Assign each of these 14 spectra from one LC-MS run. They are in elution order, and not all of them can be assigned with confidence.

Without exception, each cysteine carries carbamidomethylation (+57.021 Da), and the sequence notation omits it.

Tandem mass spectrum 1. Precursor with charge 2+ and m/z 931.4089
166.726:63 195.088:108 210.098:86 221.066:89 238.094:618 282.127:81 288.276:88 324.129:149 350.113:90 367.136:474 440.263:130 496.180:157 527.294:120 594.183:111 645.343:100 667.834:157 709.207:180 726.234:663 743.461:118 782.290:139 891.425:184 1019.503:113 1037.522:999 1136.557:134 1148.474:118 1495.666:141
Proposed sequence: [Carbamyl]-GHEEDDVPEFHSHGVK [uncertain]
Fragment annotation: 1037.522 [y9+], 726.234 [b6+], 238.094 [b2+], 367.136 [b3+], 496.180 [b4+], 440.263 [y4+], 527.294 [y5+], 1019.503 [y9-H2O+], 195.088 [internal-HG], 210.098 [a2+]

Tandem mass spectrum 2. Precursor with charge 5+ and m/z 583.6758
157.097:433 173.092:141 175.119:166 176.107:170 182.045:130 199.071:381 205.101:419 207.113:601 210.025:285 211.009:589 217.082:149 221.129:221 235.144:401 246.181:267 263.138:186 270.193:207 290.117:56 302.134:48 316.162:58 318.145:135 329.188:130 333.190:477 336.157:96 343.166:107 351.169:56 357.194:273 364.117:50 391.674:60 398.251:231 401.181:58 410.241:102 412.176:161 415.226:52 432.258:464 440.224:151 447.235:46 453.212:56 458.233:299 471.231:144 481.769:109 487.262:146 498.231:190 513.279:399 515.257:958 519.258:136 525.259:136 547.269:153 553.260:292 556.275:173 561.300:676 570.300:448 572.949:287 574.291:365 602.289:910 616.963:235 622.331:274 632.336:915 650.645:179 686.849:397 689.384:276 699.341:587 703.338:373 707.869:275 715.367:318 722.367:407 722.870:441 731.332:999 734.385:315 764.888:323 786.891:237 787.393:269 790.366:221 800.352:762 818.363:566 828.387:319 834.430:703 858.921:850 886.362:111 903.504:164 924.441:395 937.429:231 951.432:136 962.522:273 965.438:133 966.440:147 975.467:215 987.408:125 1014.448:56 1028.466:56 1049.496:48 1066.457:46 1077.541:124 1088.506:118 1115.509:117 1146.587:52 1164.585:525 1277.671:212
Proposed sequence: RAETGSESFTMGMNHLSDKTTAEVTGR as its M+1 isotope [secure]
Modified residues: none; Order not fixed by the main ion series: R1-T4, G12-M13, S17-D18, T25-G26
Fragment annotation: 731.332 [b7+], 515.257 [b5+], 632.336 [y6+], 602.289 [b6+], 858.921 [y16++], 800.352 [b8-H2O+], 834.430 [y8+], 561.300 [y5+], 699.341 [y19+++], 818.363 [b8+], 1164.585 [y11+], 333.190 [y3+], 432.258 [y4+], 924.441 [y17++], 199.071 [internal-SE-H2O], 703.338 [a7+], 574.291 [a6+], 764.888 [y14++], 715.367 [y7-H2O+], 458.233 [b4+], 572.949 [y16+++], 707.869 [y13++], 962.522 [y9+], 790.366 [a8+], 1277.671 [y12+], 498.231 [b5-NH3+], 175.119 [y1+], 440.224 [b4-H2O+], 217.082 [internal-SE], 966.440 [y18-NH3++], 487.262 [a5+], 173.092 [internal-TA], 318.145 [internal-SFT-H2O], 965.438 [b9+], 481.769 [y9++], 336.157 [internal-SFT], 316.162 [y3-NH3+], 290.117 [internal-TMG], 453.212 [internal-HLSD], 415.226 [y4-NH3+], 1146.587 [y11-H2O+], 302.134 [internal-AET]

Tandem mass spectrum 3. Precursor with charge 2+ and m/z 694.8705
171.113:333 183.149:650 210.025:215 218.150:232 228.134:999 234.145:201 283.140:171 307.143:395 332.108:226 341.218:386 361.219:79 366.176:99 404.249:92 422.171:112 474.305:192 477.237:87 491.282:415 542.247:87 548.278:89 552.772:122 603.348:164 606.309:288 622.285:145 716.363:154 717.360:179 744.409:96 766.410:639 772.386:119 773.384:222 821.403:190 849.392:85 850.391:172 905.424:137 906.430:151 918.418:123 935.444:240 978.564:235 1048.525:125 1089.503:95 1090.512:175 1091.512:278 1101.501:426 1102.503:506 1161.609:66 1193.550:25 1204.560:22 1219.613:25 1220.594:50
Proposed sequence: INLLNSQN[Deamidated]SGISK [secure]
Modified residues: deamidation on N8; Error: -3.1 ppm; Order not fixed by the main ion series: I1-N2, S6-Q7, G10-I11, S12-K13
Fragment annotation: 228.134 [b2+], 766.410 [b7-NH3+], 491.282 [y5+], 341.218 [b3+], 606.309 [y6+], 935.444 [y9+], 234.145 [y2+], 821.403 [y8+], 716.363 [y7-H2O+], 1048.525 [y10+], 918.418 [y9-NH3+], 404.249 [y4+], 1161.609 [y11+]

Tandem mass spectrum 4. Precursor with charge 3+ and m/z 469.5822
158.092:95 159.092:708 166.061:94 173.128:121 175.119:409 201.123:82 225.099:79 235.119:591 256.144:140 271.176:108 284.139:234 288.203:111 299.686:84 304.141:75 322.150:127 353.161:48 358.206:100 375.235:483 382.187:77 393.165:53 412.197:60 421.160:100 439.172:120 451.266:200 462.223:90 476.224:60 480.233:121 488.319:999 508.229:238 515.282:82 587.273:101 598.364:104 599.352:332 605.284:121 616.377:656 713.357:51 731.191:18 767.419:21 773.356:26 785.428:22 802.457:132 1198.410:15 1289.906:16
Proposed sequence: PHSWPWQISLR [secure]
Modified residues: none; Error: -0.5 ppm; Order not fixed by the main ion series: P1-H2
Fragment annotation: 488.319 [y4+], 159.092 [immonium W], 616.377 [y5+], 235.119 [b2+], 375.235 [y3+], 175.119 [y1+], 599.352 [y5-NH3+], 508.229 [b4+], 284.139 [internal-WP], 256.144 [internal-WP-CO], 802.457 [y6+], 322.150 [b3+], 605.284 [b5+], 173.128 [internal-IS-CO], 480.233 [a4+], 288.203 [y2+], 271.176 [y2-NH3+], 598.364 [y5-H2O+], 587.273 [b5-H2O+], 358.206 [y3-NH3+], 158.092 [y1-NH3+], 299.686 [y5-H2O++], 201.123 [internal-IS], 225.099 [internal-HS], 304.141 [b3-H2O+], 412.197 [internal-PWQ], 773.356 [b6-H2O+], 785.428 [y6-NH3+]

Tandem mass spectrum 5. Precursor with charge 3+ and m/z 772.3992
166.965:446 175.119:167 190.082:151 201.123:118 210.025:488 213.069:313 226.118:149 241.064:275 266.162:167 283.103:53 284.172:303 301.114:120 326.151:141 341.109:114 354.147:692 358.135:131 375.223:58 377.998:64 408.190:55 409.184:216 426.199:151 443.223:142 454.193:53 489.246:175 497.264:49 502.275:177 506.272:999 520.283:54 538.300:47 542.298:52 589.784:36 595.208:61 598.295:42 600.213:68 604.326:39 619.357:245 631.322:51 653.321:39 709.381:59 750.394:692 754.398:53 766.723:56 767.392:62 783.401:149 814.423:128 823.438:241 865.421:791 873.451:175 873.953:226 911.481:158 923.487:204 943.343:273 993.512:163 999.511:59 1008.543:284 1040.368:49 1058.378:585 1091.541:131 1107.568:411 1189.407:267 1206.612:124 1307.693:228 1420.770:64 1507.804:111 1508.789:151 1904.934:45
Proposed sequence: N[Deamidated]GQGLVTHSLTVNKDMIPSFR [probable] / NGQ[Deamidated]GLVTHSLTVNKDMIPSFR [outside chance]
Modified residues: deamidation on N1; Error: +0.8 ppm; Order not fixed by the main ion series: N1-Q3, L5-V6, T7-H8, P18-F20
Fragment annotation under the best match: 506.272 [y4+], 865.421 [y7+], 750.394 [y6+], 1107.568 [y9+], 619.357 [y5+], 1307.693 [y11+], 873.953 [y15++ isotope], 489.246 [y4-NH3+], 873.451 [y15++], 175.119 [y1+], 993.512 [y8+], 783.401 [b15++], 1091.541 [b11-H2O+], 358.135 [b4+], 814.423 [y14-NH3++], 1206.612 [y10+], 301.114 [b3+], 201.123 [internal-VT], 341.109 [b4-NH3+], 1507.804 [y13+], 1420.770 [y12+], 999.511 [y18-NH3++], 766.723 [parent-NH3+++], 283.103 [b3-H2O+], 454.193 [b5-NH3+], 754.398 [y13++], 497.264 [y8++], 653.321 [b7-H2O+]

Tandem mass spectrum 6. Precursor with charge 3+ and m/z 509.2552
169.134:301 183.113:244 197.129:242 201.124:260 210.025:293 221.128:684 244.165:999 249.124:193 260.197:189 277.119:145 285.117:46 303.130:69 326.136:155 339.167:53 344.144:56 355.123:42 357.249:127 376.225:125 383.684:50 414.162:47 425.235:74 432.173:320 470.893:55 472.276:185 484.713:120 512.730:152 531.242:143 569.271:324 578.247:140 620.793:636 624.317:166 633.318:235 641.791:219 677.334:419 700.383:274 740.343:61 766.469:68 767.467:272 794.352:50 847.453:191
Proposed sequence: SSQEVFFEVDLPK as its M+1 isotope [secure]
Modified residues: none; Order not fixed by the main ion series: S1-Q3, E8-V9, P12-K13
Fragment annotation: 244.165 [y2+], 432.173 [b4+], 700.383 [y6+], 847.453 [y7+], 472.276 [y4+], 326.136 [internal-EVD-H2O], 531.242 [b5+], 357.249 [y3+], 303.130 [b3+], 344.144 [internal-EVD], 414.162 [b4-H2O+], 285.117 [b3-H2O+]

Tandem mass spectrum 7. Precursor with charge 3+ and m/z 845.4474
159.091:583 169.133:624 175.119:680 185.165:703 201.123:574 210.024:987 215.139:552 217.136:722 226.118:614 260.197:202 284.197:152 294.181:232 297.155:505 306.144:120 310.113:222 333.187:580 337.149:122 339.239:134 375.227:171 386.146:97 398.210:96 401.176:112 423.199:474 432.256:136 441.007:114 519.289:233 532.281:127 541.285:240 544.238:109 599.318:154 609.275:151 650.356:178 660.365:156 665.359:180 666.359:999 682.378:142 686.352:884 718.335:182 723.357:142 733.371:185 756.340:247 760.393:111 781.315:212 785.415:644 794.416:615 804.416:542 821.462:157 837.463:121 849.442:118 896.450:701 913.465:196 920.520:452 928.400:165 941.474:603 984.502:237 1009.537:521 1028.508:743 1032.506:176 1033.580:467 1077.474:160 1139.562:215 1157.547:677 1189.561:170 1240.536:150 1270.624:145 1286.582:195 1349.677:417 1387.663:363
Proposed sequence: IAALKPYYLLTEESFQFSVSAR as its M+1 isotope [secure]
Modified residues: none; Order not fixed by the main ion series: I1-Y8, S20-A21
Fragment annotation: 666.359 [y6+], 1028.508 [y9+], 175.119 [y1+], 1157.547 [y10+], 794.416 [y7+], 941.474 [y8+], 333.187 [y3+], 423.199 [internal-FQF], 920.520 [b8+], 1387.663 [y12+], 519.289 [y5+], 1139.562 [y10-H2O+], 1286.582 [y11+], 650.356 [internal-PYYLL], 432.256 [y4+], 339.239 [internal-LKP]

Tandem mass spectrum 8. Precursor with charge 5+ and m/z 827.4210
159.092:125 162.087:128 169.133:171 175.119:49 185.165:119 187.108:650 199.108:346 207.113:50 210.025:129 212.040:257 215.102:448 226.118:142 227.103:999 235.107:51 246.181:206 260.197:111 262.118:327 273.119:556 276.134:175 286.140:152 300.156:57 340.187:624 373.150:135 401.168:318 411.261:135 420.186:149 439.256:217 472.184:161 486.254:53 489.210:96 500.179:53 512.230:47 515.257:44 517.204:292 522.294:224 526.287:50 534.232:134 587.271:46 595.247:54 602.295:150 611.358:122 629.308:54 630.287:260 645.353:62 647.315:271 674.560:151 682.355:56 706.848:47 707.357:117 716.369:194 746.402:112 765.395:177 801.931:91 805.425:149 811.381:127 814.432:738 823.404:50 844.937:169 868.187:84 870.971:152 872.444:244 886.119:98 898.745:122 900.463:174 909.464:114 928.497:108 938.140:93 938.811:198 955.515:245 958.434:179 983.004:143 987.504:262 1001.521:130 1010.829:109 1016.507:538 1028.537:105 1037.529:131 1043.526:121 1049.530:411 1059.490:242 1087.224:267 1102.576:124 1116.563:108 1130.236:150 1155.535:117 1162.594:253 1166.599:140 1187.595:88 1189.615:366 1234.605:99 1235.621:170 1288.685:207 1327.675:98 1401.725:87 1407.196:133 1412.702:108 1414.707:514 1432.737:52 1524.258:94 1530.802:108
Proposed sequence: SGQFNLPEIVSFGTWHVVTRFQSTPQKTFSSDFEVK as its M+2 isotope [probable]
Modified residues: none; Order not fixed by the main ion series: S1-Q3, P7-F12, G13-T14, W15-V17, V18-T19, R20-T24, P25-Q26, T28-F29, S30-D32, F33-E34, V35-K36
Fragment annotation: 340.187 [internal-LPE], 273.119 [b3+], 1016.507 [y17++], 517.204 [b5-NH3+], 647.315 [b6+], 630.287 [b6-NH3+], 1059.490 [y9+], 522.294 [y4+], 439.256 [internal-PEIV], 246.181 [y2+], 286.140 [internal-STP], 420.186 [b4+], 534.232 [b5+], 811.381 [y7+], 159.092 [immonium W], 1412.702 [y12+], 1116.563 [y19++], 1327.675 [y22++], 938.140 [y24+++], 1187.595 [y10+], 629.308 [b6-H2O+], 823.404 [parent-H2O^5], 526.287 [internal-PEIVS], 706.848 [y12++]

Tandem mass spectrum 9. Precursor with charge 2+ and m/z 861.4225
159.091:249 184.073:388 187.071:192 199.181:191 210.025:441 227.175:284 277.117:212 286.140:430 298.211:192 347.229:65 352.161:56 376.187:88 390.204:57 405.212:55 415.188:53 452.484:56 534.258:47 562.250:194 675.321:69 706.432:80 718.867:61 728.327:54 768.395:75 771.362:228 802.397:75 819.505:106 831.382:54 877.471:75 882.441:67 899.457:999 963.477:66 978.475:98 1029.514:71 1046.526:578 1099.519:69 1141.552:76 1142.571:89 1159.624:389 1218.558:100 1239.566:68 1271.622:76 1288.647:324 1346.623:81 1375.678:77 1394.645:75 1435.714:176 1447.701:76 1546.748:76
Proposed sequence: LDCFPRLREETER as its M+1 isotope [outside chance]
Fragment annotation: 771.362 [b6-H2O+], 1546.748 [b12+], 405.212 [y3+], 534.258 [y4+]

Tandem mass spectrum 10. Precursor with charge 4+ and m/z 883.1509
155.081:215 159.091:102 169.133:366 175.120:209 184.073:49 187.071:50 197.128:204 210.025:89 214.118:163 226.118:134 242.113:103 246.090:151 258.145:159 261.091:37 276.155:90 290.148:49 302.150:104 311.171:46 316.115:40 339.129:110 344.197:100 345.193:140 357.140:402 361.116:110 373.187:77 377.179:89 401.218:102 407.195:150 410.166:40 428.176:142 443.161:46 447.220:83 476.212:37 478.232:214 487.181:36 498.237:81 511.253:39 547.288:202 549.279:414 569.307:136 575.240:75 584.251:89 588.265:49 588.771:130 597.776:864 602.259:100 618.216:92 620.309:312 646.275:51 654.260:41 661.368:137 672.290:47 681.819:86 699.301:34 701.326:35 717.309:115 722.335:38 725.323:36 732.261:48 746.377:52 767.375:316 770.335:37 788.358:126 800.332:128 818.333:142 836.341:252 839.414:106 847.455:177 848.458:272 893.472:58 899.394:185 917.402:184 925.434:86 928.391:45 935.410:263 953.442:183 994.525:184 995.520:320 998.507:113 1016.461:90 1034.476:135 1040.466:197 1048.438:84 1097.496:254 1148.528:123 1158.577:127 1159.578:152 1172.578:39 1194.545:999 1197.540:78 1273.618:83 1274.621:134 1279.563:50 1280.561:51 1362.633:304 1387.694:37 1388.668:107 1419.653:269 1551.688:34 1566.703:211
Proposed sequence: TTGCSLSEVVNMDAEGNPVFGPAPGSDAFAAAMEK as its M+2 isotope [probable]
Modified residues: only the fixed ones; Order not fixed by the main ion series: T1-E8, D13-F20, P22-A23, D27-A28, E34-K35
Fragment annotation: 1194.545 [y12+], 597.776 [y12++], 357.140 [internal-PGSD], 169.133 [internal-PV-CO], 767.375 [y7+], 620.309 [y6+], 1362.633 [y14+], 1419.653 [y15+], 935.410 [b9+], 1097.496 [y11+], 836.341 [b8+], 155.081 [internal-GP], 478.232 [y4+], 197.128 [internal-PV], 1040.466 [y10+], 917.402 [b9-H2O+], 953.442 [y9+], 214.118 [internal-VN], 258.145 [y2-H2O+], 246.090 [internal-NM], 407.195 [y3+], 818.333 [b8-H2O+], 428.176 [internal-PGSDA], 569.307 [internal-PVFGPA], 1034.476 [b10+], 226.118 [internal-GPA], 588.771 [y12-H2O++], 1148.528 [b11+], 361.116 [internal-NMD], 302.150 [internal-FGP], 242.113 [b3-H2O+], 401.218 [internal-PVFG], 602.259 [b6-H2O+], 344.197 [internal-PVF], 1016.461 [b10-H2O+], 276.155 [y2+], 681.819 [y14++], 373.187 [internal-FGPA], 1280.561 [b12+ isotope], 1279.563 [b12+], 187.071 [internal-DA], 290.148 [internal-AFA], 311.171 [internal-NPV], 316.115 [internal-DAE], 261.091 [internal-ME], 701.326 [y15-H2O++]

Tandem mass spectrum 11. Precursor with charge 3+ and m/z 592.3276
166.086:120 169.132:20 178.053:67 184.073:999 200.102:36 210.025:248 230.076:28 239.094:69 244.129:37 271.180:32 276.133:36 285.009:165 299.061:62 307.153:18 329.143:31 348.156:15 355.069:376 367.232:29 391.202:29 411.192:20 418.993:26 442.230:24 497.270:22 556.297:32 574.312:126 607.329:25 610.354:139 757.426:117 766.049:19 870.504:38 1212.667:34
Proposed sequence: KDPVGLFLLDNVVAQF [probable]
Modified residues: none; Error: -3.1 ppm; Order not fixed by the main ion series: K1-D2, P3-G5, L9-N11, V12-Q15
Fragment annotation: 610.354 [b6+], 166.086 [y1+], 757.426 [b7+], 870.504 [b8+], 244.129 [b2+], 276.133 [y2-H2O+], 1212.667 [b11+], 497.270 [b5+], 348.156 [y3-NH3+]

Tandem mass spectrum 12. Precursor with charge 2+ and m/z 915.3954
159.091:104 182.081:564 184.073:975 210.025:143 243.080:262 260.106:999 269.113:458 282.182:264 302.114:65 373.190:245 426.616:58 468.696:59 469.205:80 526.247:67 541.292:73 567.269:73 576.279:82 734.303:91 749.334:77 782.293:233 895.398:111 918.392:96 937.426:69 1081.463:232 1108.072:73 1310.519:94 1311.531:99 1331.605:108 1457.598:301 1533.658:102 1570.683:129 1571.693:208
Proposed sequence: no reliable match

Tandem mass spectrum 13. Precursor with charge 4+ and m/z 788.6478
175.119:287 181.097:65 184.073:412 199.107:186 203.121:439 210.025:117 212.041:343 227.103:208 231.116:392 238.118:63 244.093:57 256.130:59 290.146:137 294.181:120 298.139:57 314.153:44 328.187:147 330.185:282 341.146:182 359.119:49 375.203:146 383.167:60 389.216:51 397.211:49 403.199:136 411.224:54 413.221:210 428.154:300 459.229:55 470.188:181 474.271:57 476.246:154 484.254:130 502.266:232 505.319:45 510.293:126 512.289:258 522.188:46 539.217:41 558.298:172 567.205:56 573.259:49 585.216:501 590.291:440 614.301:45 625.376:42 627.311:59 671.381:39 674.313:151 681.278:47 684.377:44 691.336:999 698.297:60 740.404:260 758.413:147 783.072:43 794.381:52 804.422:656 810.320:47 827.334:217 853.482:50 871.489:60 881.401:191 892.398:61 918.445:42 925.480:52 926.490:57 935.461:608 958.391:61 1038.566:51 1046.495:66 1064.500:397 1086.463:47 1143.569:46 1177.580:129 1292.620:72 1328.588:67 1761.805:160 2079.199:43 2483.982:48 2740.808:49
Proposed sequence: MVVLDISLP[Oxidation]TGFVPENEDLEMLTNSVDR as its M+2 isotope [probable]
Modified residues: oxidation on P9; Order not fixed by the main ion series: M1-V2, L4-D5, P9-V13, P14-E17
Fragment annotation: 691.336 [y6+], 804.422 [y7+], 935.461 [y8+], 585.216 [internal-PENED], 590.291 [y5+], 203.121 [a2+], 1064.500 [y9+], 231.116 [b2+], 175.119 [y1+], 330.185 [b3+], 740.404 [b7-H2O+], 227.103 [internal-PE], 881.401 [y15++], 199.107 [internal-PE-CO], 341.146 [internal-PEN], 470.188 [internal-PENE], 558.298 [b5+], 1761.805 [y15+], 476.246 [y4+], 674.313 [y6-NH3+], 328.187 [internal-VLD], 758.413 [b7+], 290.146 [y2+], 1177.580 [y10+], 1292.620 [y11+], 1046.495 [y9-H2O+], 698.297 [internal-PENEDL], 871.489 [b8+], 244.093 [internal-EN], 389.216 [y3+], 853.482 [b8-H2O+], 359.119 [internal-NED], 573.259 [y5-NH3+], 918.445 [y8-NH3+], 671.381 [b6+]

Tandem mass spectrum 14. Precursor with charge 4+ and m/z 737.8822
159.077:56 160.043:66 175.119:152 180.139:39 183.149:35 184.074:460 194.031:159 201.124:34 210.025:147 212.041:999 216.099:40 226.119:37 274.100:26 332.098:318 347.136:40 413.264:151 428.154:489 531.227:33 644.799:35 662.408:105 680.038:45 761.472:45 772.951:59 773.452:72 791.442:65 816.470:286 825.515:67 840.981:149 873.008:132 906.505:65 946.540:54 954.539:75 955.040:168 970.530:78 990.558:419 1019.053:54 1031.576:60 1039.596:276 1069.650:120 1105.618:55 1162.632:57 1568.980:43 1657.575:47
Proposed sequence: ASDSYTNMVAYISVQFNKLIEEIRR as its M+1 isotope [favoured] / ASDSYTN[Deamidated]MVAYISVQFNKLIEEIRR [outside chance]
Fragment annotation under the best match: 816.470 [y13++], 1039.596 [y17++], 955.040 [y15++ isotope], 175.119 [y1+], 873.008 [y14++], 954.539 [y15++], 773.452 [y12++ isotope], 772.951 [y12++], 159.077 [b2+], 274.100 [b3+]

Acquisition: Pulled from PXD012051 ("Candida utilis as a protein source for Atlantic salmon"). Organism: Salmo salar. Recorded for this sample: material: blood plasma. Proteins were cut into peptides with trypsin. Instrument used: Q Exactive.